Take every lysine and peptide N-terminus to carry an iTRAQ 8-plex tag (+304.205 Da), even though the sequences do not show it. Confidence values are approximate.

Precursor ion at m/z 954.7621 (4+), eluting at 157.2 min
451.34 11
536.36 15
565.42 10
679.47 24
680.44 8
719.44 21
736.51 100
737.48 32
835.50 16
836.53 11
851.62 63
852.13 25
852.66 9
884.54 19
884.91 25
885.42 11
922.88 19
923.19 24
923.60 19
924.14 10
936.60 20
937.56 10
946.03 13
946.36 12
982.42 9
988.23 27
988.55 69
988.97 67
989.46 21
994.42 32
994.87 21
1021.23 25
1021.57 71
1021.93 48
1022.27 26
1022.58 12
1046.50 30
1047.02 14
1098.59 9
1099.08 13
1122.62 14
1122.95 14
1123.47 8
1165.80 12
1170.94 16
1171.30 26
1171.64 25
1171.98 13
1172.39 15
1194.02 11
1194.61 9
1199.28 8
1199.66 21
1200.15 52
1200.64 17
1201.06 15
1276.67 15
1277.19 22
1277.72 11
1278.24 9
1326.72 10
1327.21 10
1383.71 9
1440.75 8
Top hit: N(+0.98)YSPYYNTIDDLKDQIVDLTVGNNK 30%; else NYSPYYNTIDDLKDQIVDLTVGNNK with an M+1 precursor 20%; else NYSPYYN(+0.98)TIDDLKDQIVDLTVGNNK 20%; else NYSPYYNTIDDLKDQ(+0.98)IVDLTVGNNK 10%; else none of these 20%
Measured neutral mass: 3815.019 Da
Fragment ions, assuming the first: 451.34 y1, 565.42 y2, 679.47 y3, 736.51 y4, 835.50 y5, 936.60 y6, 1099.08 b13^2+, 1277.19 b16^2+, 1326.72 b17^2+, 1440.75 b19^2+, 719.44 y4-17, 680.44 y3 isotope, 737.48 y4 isotope, 836.53 y5 isotope, 937.56 y6 isotope

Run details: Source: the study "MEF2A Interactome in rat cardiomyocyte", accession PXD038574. The sample comes from Rattus norvegicus. Sample details: strain: Sprague Dawley; material: primary neonatal cardiomyocytes; treatment: anti-Flag immunoprecipitation; medium: DMEM/F12 with 10% fetal bovine serum; mixed conditions: 3 Flag-MEF2A transfected and 3 non-transfected control IPs. Digestion protease: trypsin. Data were collected with CID fragmentation on Orbitrap Fusion. MS2 resolution: low (0.5 m/z tolerance).